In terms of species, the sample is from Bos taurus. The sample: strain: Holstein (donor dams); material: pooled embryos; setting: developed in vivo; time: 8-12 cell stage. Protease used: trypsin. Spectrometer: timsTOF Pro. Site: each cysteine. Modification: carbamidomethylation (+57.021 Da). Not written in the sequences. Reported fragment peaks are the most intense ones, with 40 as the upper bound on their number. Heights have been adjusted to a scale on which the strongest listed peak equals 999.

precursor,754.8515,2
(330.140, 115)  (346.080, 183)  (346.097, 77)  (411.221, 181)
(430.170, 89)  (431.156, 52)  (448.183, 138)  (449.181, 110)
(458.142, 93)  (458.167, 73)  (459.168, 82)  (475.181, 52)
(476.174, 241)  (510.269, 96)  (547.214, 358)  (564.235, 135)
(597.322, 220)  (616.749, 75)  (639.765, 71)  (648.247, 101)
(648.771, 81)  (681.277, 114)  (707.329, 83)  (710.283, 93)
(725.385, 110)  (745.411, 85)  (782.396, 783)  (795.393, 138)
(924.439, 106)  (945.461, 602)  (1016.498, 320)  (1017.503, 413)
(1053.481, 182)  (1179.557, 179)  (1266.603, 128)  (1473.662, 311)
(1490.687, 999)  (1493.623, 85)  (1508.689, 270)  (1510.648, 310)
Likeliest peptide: QNSYAYGQSVTYK
Match confidence: very high
Mods: none
Precursor mass error: -3.9 ppm
Matched intensity: 48%
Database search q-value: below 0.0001
Neutral mass: 1507.688 Da
Fragment annotation: 782.396: y_7 | 945.461: y_8 | 547.214: b_5-NH3 | 1016.498: y_9 | 1508.689: precursor | 476.174: b_4-NH3 | 597.322: y_5 | 411.221: y_3 | 1179.557: y_10 | 564.235: b_5 | 1266.603: y_11 | 330.140: b_3 | 725.385: y_6 | 710.283: b_6-NH3 | 475.181: b_4-H2O